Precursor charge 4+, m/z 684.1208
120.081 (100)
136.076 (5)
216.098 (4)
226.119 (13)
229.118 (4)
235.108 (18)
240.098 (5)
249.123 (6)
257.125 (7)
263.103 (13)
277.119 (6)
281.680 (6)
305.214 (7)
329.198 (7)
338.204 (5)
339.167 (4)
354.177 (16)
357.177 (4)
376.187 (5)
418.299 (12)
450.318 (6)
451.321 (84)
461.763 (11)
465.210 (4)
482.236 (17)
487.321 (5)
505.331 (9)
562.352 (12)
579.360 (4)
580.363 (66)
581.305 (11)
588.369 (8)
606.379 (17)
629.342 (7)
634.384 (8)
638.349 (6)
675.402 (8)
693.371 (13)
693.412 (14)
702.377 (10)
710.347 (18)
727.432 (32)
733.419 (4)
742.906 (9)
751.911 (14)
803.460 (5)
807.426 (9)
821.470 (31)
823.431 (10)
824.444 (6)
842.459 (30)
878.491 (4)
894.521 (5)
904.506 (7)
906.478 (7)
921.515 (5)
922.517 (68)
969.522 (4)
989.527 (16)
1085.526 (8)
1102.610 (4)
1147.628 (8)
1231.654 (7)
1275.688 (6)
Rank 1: [TMTpro]-LSTSQTPQQQVELFDFEK[TMTpro]
Assignment confidence: 0.99
Mods: a TMTpro tag on the N-terminus and a TMTpro tag on K18
Elemental formula: C110[13C]14H195N25[15N]4O39
Theoretical neutral mass: 2732.4518 Da
Precursor mass error: +0.8 ppm
Matched intensity: 82%
Protein match: Carnitine O-palmitoyltransferase 1, liver isoform (Cpt1a, P97742)
Protein positions: 684-701
Organism: Mus musculus
Order not fixed by the main ion series: P7-Q8, Q10-V11
Ions assigned:
m/z 120.081: imm. F
m/z 451.321: y1
m/z 922.517: b6
m/z 580.363: y2
m/z 727.432: y3
m/z 821.470: b5
m/z 842.459: y4
m/z 235.108: int. FD-CO
m/z 710.347: int. PQQQVE
m/z 482.236: int. PQQQ
m/z 606.379: b3
m/z 354.177: int. PQQ
m/z 989.527: y5
m/z 693.412: b4
m/z 226.119: int. PQ
m/z 263.103: int. FD
m/z 562.352: y2-H2O
m/z 418.299: b1
m/z 581.305: int. PQQQV
m/z 505.331: b2
m/z 1147.628: b8
m/z 588.369: b3-H2O
m/z 675.402: b4-H2O
m/z 1231.654: y7
m/z 904.506: b6-H2O
m/z 906.478: y12++
m/z 257.125: int. QQ
m/z 305.214: tag ion
m/z 277.119: int. FE
m/z 281.680: y2-H2O++
m/z 1275.688: b9
m/z 249.123: int. FE-CO
m/z 824.444: y4-H2O
m/z 376.187: int. LFD
m/z 894.521: a6
m/z 487.321: b2-H2O
m/z 803.460: b5-H2O
m/z 1102.610: y6
m/z 229.118: int. VE
m/z 339.167: int. QVE-H2O
m/z 357.177: int. QVE
m/z 216.098: int. SQ

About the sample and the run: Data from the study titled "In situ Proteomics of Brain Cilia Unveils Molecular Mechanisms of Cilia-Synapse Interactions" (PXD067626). Organism(s): Mus musculus. Enzymatic digestion was performed using trypsin. Fragmentation mode: HCD.